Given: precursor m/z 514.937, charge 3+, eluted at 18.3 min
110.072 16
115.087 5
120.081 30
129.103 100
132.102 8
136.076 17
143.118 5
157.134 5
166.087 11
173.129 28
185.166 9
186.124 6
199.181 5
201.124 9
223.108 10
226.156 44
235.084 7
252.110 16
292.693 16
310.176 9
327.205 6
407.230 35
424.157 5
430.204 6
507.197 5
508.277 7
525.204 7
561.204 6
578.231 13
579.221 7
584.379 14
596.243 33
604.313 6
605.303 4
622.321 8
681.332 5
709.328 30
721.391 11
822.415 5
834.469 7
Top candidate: NHGDTALIVNTPKY
Chance of being right: 0.99
PTMs: none
Explained intensity: 52%
Precursor neutral mass: 1541.789 Da
Matched peaks: 310.176 [y2], 407.230 [y3], 508.277 [y4], 622.321 [y5], 721.391 [y6], 834.469 [y7], 252.110 [b2], 424.157 [b4], 525.204 [b5], 596.243 [b6], 709.328 [b7], 822.415 [b8], 604.313 [y5-H2O], 235.084 [b2-NH3], 507.197 [b5-H2O], 578.231 [b6-H2O], 579.221 [b6-NH3], 681.332 [a7], 226.156 [int(PK)], 327.205 [int(IVN)], 110.072 [imm. H], 136.076 [imm. Y]

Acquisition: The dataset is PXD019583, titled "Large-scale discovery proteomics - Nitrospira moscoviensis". The sample material stems from Nitrospira moscoviensis. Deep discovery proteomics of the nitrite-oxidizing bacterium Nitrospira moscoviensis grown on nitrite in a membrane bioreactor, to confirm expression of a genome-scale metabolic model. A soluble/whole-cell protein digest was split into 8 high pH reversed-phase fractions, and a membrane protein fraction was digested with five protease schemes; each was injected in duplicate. Sample details: strain: M-1; genome: NZ_CP011801.1; material: cells; medium: NOB mineral salts medium with nitrite; setting: membrane bioreactor, steady state; extract: membrane protein fraction (DDM solubilised). Proteins were subjected to digestion with chymotrypsin. Which instrument? Q Exactive.